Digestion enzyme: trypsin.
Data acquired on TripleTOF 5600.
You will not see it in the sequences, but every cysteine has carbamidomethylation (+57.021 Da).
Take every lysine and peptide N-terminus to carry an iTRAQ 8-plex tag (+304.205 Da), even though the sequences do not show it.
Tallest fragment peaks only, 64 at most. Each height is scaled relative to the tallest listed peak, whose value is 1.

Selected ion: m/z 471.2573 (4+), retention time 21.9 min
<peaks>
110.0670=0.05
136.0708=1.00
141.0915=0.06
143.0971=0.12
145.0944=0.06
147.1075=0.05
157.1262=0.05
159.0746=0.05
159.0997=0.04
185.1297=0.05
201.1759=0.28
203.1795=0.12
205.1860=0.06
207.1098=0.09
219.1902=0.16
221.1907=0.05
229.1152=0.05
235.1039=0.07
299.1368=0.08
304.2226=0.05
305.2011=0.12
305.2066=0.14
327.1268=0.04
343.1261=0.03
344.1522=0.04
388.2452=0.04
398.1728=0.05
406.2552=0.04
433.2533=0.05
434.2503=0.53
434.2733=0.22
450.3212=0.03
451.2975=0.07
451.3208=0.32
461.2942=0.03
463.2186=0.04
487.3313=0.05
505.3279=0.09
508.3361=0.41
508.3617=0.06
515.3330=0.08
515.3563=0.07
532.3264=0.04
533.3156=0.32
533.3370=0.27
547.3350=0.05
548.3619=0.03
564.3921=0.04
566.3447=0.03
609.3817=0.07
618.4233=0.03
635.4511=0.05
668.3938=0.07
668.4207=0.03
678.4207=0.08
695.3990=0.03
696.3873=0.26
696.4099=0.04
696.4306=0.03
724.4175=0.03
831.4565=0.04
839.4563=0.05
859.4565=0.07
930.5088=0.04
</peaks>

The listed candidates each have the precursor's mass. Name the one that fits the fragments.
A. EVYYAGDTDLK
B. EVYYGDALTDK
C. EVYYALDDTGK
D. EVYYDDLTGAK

C. Matched b and y ions: 6 for A, 6 for B, 10 for C and 5 for D.

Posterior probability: 99%
What each peak is:
305.20: y3^2+
398.17: int YYA
406.26: a1
434.25: b1
451.32: y1
463.22: int YALD
505.33: a2
508.34: y2
533.32: b2
609.38: y3
668.39: a3
696.39: b3
724.42: y4
831.46: a4
839.46: y5
859.46: b4